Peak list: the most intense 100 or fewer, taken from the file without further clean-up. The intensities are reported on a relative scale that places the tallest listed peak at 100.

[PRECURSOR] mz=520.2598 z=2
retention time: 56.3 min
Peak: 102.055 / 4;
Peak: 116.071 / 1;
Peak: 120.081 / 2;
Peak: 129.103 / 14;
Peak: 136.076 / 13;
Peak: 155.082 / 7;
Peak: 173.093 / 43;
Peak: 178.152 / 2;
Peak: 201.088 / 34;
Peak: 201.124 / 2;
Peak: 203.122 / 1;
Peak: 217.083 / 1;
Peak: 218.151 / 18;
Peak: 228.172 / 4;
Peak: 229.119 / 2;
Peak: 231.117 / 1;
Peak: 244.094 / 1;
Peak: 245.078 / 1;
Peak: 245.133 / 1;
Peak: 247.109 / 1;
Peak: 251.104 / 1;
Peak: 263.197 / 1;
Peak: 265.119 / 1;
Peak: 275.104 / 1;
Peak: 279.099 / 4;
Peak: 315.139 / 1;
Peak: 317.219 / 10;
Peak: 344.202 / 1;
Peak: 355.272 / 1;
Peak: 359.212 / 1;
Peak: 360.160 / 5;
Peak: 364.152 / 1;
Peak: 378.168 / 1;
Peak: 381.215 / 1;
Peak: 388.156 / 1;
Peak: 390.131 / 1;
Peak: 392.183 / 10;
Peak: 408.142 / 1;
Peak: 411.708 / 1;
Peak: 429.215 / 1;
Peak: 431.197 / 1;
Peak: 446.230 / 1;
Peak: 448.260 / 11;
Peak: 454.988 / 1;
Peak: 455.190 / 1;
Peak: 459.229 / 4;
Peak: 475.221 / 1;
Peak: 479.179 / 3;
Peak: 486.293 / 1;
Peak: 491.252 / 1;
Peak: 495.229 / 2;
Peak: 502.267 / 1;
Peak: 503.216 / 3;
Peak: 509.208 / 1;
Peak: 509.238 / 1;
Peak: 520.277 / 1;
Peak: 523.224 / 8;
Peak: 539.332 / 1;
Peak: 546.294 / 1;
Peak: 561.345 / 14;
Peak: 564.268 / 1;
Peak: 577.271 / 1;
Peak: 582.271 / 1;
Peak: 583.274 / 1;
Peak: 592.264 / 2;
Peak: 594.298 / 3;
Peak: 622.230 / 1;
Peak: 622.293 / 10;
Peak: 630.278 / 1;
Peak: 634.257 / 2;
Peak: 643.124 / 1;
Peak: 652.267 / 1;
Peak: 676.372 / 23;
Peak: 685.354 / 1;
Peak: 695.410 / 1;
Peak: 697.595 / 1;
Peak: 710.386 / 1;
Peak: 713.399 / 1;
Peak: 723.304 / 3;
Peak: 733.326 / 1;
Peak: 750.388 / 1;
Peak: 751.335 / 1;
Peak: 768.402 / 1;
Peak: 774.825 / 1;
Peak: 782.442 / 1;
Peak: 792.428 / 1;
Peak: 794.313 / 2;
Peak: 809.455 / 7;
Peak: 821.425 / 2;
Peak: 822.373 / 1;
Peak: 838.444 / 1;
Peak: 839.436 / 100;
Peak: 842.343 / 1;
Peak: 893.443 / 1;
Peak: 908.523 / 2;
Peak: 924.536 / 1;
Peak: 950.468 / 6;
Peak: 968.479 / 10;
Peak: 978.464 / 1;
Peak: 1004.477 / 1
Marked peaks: y2 +KA = 218.151 | y3 +V = 317.219 | y4 +M = 448.260 | y5 +L = 561.345 | y6 +D = 676.372 | y7 +Y = 839.436 | y8 +E = 968.479 | b2 +AE = 201.088 | b3 +Y = 364.152 | b4 +D = 479.179 | b5 +L = 592.264 | b6 +M = 723.304 | b7 +V = 822.373 | b8 +K = 950.468 | y2-17 = 201.124 | y7-18 = 821.425 | y7-17^2 = 411.708 | a2 = 173.093 | a5 = 564.268 | int(MV-28) = 203.122 | int(VK) = 228.172 | int(DL) = 229.119 | int(MV) = 231.117 | int(LM) = 245.133 | int(YD-28) = 251.104 | int(YD) = 279.099 | int(LMV) = 344.202 | int(MVK) = 359.212 | int(DLM) = 360.160 | int(EYD-18) = 390.131 | int(YDL) = 392.183 | int(EYD) = 408.142 | int(DLMV) = 459.229 | int(YDLM) = 523.224 | E immonium = 102.055 | Y immonium = 136.076
Suggested sequence: AEYDLMVKA (0.99)
Elemental formula: C46H74N10O15S; Calculated mass: 1038.5056 Da; Explained intensity: 78%; Cleavages seen: 8 of 8; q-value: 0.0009; Protein match: Protocadherin Fat 1 (FAT1, Q14517); Residues: 1631-1639; Measured neutral mass: 1038.505 Da

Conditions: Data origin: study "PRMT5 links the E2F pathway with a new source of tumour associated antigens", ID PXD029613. The sample comes from Homo sapiens. Protease treatment was omitted before the peptides were measured. Analysis was carried out on Orbitrap Fusion Lumos.